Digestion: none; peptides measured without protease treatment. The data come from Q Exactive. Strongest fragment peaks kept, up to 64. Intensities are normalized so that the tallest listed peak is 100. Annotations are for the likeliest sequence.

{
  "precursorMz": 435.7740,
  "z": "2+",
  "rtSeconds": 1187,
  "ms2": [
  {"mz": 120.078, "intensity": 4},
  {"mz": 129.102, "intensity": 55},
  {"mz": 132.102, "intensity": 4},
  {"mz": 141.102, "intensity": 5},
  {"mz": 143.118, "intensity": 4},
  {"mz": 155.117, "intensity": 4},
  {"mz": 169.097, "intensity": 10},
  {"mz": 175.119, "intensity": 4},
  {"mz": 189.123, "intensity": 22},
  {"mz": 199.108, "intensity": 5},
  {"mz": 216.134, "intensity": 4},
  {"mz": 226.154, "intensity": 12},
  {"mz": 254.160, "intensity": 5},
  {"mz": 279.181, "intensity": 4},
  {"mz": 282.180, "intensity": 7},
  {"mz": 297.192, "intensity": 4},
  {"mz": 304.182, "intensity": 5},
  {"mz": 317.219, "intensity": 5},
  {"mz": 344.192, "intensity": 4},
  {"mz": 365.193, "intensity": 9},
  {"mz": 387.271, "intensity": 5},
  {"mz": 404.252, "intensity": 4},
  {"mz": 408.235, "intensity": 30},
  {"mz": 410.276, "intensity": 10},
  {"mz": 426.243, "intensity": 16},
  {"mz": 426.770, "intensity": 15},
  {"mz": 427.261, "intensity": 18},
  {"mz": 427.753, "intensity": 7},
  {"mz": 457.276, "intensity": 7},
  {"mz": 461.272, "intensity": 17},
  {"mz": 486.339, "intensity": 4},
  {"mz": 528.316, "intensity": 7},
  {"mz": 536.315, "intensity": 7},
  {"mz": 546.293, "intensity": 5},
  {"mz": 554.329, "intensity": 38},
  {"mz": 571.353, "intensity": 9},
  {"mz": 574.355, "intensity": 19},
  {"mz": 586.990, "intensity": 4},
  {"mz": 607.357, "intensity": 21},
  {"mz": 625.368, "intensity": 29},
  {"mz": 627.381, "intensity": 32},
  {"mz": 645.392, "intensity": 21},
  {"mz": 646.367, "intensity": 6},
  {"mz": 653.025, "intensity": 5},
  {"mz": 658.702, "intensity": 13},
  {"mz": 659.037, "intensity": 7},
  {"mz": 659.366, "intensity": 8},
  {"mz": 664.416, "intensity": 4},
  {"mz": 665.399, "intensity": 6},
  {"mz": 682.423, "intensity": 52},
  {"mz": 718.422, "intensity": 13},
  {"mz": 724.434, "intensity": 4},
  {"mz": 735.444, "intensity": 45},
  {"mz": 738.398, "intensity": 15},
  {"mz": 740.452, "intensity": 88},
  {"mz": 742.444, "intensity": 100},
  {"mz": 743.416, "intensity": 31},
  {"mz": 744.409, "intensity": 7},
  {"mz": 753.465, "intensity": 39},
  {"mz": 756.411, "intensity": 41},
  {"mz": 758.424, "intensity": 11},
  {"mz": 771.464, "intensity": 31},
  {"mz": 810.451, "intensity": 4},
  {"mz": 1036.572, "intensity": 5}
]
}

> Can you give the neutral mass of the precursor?
The neutral mass is 869.533 Da, from (m/z − 1.00728) × 2.

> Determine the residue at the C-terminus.
V = valine.

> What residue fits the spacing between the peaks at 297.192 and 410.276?
Gap of 113.084 observed, consistent with residue mass 113.084 for leucine or isoleucine (L/I).

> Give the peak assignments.
189.123 → y2
317.219 → y3
404.252 → y4
461.272 → y5
574.355 → y6
645.392 → y7
742.444 → y8
226.154 → b2
297.192 → b3
410.276 → b4
554.329 → b6
682.423 → b7
753.465 → b8
627.381 → y7-H2O
724.434 → y8-H2O
279.181 → b3-H2O
536.315 → b6-H2O
664.416 → b7-H2O
665.399 → b7-NH3
735.444 → b8-H2O
426.770 → precursor-H2O 2+
427.261 → precursor-NH3 2+
141.102 → internal-PA-CO
169.097 → internal-PA
216.134 → internal-SK
282.180 → internal-PAI
344.192 → internal-GSKA

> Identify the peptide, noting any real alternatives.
{"KPAIGSKAV": "99%"}

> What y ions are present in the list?
y2, y3, y4, y5, y6, y7 and y8.